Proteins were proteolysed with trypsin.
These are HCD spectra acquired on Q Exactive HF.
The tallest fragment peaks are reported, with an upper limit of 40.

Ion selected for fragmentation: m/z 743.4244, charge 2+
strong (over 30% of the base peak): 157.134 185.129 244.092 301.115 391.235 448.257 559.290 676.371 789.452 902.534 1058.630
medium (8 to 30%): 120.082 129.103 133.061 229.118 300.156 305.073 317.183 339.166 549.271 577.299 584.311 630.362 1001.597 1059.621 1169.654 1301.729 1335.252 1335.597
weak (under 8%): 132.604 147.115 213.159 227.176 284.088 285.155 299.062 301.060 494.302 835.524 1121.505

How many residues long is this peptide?
14 residues.

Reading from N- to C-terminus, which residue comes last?
Lysine, K.

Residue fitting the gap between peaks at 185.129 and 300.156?
The gap equals 115.027 and corresponds to aspartate (D), which has a residue mass of 115.027.

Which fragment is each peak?
120.08 = Imm-F | 129.10 = y_1-H2O | 147.12 = y_1 | 157.13 = a_2 | 185.13 = b_2 | 213.16 = VL internal | 227.18 = LL internal | 229.12 = LD internal | 244.09 = DQ internal | 285.16 = QGV internal | 300.16 = b_3 | 301.12 = DQG internal | 391.24 = y_3 | 448.26 = y_4 | 559.29 = y_5-H2O | 577.30 = y_5 | 584.31 = b_6 | 676.37 = y_6 | 789.45 = y_7 | 902.53 = y_8 | 1001.60 = y_9 | 1058.63 = y_10 | 1169.65 = y_11-NH3 | 1301.73 = y_12

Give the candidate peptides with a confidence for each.
ALDQGVLLVT(fo)GPFK
Assignment confidence: probable
Alternative assignments: none

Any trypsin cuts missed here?
None were missed.

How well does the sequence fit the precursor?
Error +7.0 ppm vs. calculated m/z 743.4192.